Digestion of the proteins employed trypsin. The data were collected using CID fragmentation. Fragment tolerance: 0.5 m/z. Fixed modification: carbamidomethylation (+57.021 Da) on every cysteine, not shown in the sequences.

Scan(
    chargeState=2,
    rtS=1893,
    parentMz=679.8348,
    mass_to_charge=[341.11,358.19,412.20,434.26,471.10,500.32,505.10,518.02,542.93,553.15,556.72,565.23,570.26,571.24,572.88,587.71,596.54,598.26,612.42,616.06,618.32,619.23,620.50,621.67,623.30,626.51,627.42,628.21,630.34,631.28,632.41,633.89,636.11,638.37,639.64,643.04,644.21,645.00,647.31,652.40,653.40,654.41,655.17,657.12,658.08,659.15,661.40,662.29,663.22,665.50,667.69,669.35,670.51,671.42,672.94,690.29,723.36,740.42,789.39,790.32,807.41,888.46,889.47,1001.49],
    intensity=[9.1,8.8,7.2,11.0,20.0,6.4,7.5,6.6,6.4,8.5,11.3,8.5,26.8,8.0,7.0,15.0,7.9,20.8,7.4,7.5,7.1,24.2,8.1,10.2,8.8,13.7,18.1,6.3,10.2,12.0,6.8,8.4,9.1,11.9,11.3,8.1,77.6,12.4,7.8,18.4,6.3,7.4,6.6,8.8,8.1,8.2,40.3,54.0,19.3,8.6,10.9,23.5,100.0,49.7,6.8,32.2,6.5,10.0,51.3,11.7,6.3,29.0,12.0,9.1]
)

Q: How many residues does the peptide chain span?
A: Residue count: 13.

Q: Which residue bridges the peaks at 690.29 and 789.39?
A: Delta = 99.10; match: valine (V) (residue mass 99.07).

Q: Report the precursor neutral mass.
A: 1357.655 Da = 2 × (m/z − 1.00728).

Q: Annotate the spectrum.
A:
- 434.26: y4
- 505.10: y5 +A
- 619.23: y6 +N
- 690.29: y7 +A
- 789.39: y8 +V
- 888.46: y9 +V
- 1001.49: y10 +L
- 565.23: y11^2+ +Q
- 358.19: b3 +NDQ
- 471.10: b4 +L
- 570.26: b5 +V
- 669.35: b6 +V
- 740.42: b7 +A
- 341.11: b3-NH3
- 553.15: b5-NH3
- 723.36: b7-NH3
- 670.51: precursor-H2O^2+
- 571.24: b5 13C
- 790.32: y8 13C
- 889.47: y9 13C

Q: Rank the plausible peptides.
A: NDQLVVANAGDSR
Est. probability: 99%
Could also be: none

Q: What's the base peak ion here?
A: m/z 670.51 corresponds to precursor-H2O^2+, i.e. the whole peptide after loss of water.

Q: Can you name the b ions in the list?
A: b3, b4, b5, b6 and b7.

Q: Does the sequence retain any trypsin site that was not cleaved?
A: No missed cleavages.